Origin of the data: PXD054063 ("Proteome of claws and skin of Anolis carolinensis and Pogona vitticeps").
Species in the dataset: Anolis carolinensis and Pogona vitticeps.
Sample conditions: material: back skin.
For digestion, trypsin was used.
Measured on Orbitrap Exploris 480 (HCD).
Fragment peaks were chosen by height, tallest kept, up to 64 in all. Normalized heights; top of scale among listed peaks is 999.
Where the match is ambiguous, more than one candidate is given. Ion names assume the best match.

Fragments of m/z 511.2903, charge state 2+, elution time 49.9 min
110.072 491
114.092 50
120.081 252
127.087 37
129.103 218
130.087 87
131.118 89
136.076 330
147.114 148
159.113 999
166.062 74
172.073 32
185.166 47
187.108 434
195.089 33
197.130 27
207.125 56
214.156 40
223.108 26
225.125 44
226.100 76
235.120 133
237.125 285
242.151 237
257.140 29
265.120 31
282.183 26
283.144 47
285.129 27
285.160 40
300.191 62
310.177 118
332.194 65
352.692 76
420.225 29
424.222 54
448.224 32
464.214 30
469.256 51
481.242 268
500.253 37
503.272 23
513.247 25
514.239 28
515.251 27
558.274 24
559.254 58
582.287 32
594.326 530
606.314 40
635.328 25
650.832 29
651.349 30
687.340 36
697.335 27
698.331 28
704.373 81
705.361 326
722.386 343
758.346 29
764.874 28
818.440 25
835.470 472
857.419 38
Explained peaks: {"y1": 147.114, "y2": 310.177, "y3": 424.222, "y4": 481.242, "y5": 594.326, "y6": 722.386, "y7": 835.470, "b2": 187.108, "b3": 300.191, "y1-H2O": 129.103, "y1-NH3": 130.087, "y4-NH3": 464.214, "y6-NH3": 705.361, "y7-NH3": 818.440, "b3-H2O": 282.183, "a2": 159.113, "int GN": 172.073, "int IQ-CO": 214.156, "int IQ": 242.151, "imm. Y": 136.076}
Candidates, best first: {"SVIQLGNYK": "firm, 99%"}
Modifications: none; Elemental formula: C46H76N12O14; Precursor error: +5.5 ppm; Matched intensity: 63%; Stretches of unproven order: S1-V2